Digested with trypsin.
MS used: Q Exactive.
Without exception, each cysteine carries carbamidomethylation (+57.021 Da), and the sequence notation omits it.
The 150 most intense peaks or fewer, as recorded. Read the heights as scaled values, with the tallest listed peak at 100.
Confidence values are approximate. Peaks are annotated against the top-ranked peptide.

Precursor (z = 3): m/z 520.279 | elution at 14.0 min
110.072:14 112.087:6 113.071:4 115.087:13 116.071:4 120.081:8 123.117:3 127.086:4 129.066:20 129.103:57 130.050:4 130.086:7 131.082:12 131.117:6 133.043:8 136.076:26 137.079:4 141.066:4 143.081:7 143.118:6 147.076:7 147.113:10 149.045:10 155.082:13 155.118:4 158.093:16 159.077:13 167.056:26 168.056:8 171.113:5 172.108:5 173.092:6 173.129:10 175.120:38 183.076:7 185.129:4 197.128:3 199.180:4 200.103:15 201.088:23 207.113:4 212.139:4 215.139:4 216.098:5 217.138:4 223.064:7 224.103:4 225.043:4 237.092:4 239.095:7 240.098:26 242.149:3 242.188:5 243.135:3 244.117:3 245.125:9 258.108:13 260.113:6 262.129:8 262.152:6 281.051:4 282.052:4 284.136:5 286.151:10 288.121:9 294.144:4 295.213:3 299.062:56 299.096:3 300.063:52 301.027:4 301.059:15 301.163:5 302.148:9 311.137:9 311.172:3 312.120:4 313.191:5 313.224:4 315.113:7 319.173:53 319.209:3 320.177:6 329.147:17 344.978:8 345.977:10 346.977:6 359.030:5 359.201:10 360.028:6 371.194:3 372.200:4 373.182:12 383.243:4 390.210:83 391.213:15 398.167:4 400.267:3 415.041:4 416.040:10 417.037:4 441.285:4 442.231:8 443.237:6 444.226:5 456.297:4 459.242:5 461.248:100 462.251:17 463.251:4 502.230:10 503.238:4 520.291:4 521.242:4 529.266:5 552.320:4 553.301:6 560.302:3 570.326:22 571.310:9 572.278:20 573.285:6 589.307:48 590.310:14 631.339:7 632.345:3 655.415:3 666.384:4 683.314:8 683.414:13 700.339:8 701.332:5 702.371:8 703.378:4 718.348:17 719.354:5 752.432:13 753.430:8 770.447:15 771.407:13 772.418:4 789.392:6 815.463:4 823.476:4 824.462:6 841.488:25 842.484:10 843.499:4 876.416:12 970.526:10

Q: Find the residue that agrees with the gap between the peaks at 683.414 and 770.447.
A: The gap comes to 87.033. The residue that fits is serine (S), residue mass 87.032.

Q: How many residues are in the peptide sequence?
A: It contains 15 residues.

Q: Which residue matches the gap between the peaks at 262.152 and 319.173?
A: Peak-to-peak difference 57.021; matches glycine (G), residue mass 57.021.

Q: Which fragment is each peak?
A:
imm(R-NH3)	112.087
internal AA-CO	115.087
internal AG	129.066
internal SA-CO	131.082
internal SA-H2O	141.066
internal AA	143.081
y1-NH3	158.093
internal SA	159.077
internal AQ-CO	172.108
internal AE-CO	173.092
y1	175.120
internal AE-H2O	183.076
internal LA	185.129
internal AQ	200.103
internal AE	201.088
b4-H2O^2+	212.139
internal EL-CO	215.139
internal AGS	216.098
internal QE-H2O	240.098
b2	242.188
internal EL	243.135
y2-NH3	245.125
internal QE	258.108
y2	262.152
y6-H2O^2+	286.151
internal SAE	288.121
b3-H2O	295.213
y3-H2O	301.163
y3-NH3	302.148
internal AQE-H2O	311.137
internal LAQ	313.191
b3	313.224
y3	319.173
y3 M+1	320.177
internal AQE	329.147
internal QEL	371.194
y4-H2O	372.200
y4-NH3	373.182
y4	390.210
y4 M+1	391.213
b4	441.285
internal LAQE	442.231
y5-NH3	444.226
y5	461.248
y5 M+1	462.251
y5 M+2	463.251
b5-H2O	552.320
b5-NH3	553.301
b5	570.326
y6-NH3	572.278
y6-NH3 M+1	573.285
y6	589.307
y6 M+1	590.310
a6	655.415
b6-NH3	666.384
b6	683.414
y7-H2O	700.339
y7-NH3	701.332
y7	718.348
y7 M+1	719.354
b7-H2O	752.432
b7-H2O M+1	753.430
b7	770.447
y8	789.392
b8-H2O	823.476
b8-NH3	824.462
b8	841.488
y9	876.416
b9	970.526

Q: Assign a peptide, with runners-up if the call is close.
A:
1) KLAQELSAEQAAGSR [99%]

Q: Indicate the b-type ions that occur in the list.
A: b2, b3, b4, b5, b6, b7, b8 and b9.

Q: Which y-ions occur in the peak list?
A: y1, y2, y3, y4, y5, y6, y7, y8 and y9.

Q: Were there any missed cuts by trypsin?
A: 1 (after K1).